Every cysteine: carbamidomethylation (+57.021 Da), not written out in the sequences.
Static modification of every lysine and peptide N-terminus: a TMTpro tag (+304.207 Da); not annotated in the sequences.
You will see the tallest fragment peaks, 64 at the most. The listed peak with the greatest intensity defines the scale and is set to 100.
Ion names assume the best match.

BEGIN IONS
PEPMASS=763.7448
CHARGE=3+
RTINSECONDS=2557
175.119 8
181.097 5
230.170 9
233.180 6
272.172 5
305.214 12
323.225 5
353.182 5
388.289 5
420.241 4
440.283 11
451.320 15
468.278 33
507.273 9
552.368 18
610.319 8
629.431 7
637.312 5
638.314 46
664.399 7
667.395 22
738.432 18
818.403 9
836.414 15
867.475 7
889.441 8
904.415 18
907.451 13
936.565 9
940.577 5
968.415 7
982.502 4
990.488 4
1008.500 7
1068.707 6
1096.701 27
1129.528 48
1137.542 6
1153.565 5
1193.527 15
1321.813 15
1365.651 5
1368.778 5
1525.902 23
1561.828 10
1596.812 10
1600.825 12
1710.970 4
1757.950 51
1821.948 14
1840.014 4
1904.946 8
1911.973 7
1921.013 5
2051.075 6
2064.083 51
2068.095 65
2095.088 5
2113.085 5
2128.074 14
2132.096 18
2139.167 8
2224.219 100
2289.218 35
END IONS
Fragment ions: y1 +R (175.119), y7 (968.415), y9 +PQ (1193.527), y12 +PVK (1821.948), b1 +Y (468.278), b3 +PV (664.399), b4 +K (1096.701), b6 +PQ (1321.813), b9 +PYE (1710.970), b10 +E (1840.014), y7-CH4SO (904.415), y9-CH4SO (1129.528), y10-CH4SO (1561.828), y12-CH4SO (1757.950), a1 (440.283), a4 (1068.707), prec (2289.218), intact tag (305.214)
Proposed peptide: YPVKPQPYEEQM(ox)R (firm, 99%)
Modifications: oxidation on M12
Theoretical neutral mass: 2288.2120 Da
Precursor mass error: +0.2 ppm
Cleavages seen: 7 of 12
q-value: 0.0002
Source protein: Regulating synaptic membrane exocytosis protein 2 (Rims2, Q9JIS1)
Position in protein: 342-354
Species: Rattus norvegicus
Further peaks fit a co-eluting peptide: DSMPTATEGNDEADTK (3+, m/z 764.04): y1 (451.320), b2 (507.273), y2 (552.368), b3 (638.314), y3 (667.395), y4 (738.432), b5 (836.414), y5 (867.475), b6 (907.451), y6 (982.502), b7 (1008.500), b8 (1137.542), y8 (1153.565)

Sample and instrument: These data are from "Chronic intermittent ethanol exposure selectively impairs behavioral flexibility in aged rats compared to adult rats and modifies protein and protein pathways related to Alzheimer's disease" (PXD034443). Sample species: Rattus norvegicus. Experimental condition: material: hippocampus; time: aged (70 weeks old at start); tmt mix: ethanol gavage and water gavage rats; fraction: 8. The proteins were cleaved with trypsin. Which instrument? Q Exactive HF.